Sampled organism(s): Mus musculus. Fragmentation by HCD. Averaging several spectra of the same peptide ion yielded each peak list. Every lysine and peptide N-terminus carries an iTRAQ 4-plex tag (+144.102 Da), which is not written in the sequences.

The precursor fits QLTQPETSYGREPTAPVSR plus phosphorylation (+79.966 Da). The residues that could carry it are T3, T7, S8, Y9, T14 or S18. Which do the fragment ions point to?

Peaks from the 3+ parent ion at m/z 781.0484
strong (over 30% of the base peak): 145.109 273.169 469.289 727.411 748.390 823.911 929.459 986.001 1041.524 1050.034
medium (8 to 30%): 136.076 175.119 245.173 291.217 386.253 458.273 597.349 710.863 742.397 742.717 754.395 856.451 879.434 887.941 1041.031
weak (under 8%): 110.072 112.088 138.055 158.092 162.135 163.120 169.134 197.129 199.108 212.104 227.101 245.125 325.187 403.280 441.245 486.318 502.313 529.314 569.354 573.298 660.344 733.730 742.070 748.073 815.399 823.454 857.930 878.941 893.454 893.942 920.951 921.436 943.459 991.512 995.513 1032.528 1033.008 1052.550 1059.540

Modification at T3 explains y13++ at 710.863, y15++ at 823.911 and y16++ at 887.941; modification at T7 does not. When tested against y13++ at 710.863, y15++ at 823.911 and y16++ at 887.941, the placement at T3 holds and the placement at S8 does not. A modification at T3 accounts for y13++ at 710.863, y15++ at 823.911 and y16++ at 887.941, whereas one at Y9 does not. QLT(+79.97)QPETSYGREPTAPVSR, modified at T3.

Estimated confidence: 99%
Ions assigned: p-H3PO4+++ (748.39), y15++ (823.91), b1 (273.17), b3-H3PO4 (469.29), cleaved tag (145.11), y7 (727.41), y17-H3PO4++ (929.46), y18-H3PO4++ (986.00), y1 (175.12), b4-H3PO4 (597.35), y13++ (710.86), y16++ (887.94), y16-NH3++ (879.43), y4 (458.27), a1 (245.17), b2 (386.25), y8 (856.45), immonium Y (136.08), y4-NH3 (441.25), y2-NH3 (245.13), y15-NH3++ (815.40), y16-H2O++ (878.94), y10-NH3 (1052.55), b15-H3PO4++ (893.45), internal-PV (197.13), immonium R-NH3 (112.09), b15-H3PO4++ isotope (893.94), internal-PV-CO (169.13), internal-PE (227.10), y1-NH3 (158.09), y12++ (660.34), y5 (529.31), b14-H3PO4++ (857.93), b17-H3PO4++ (991.51), internal-PT (199.11)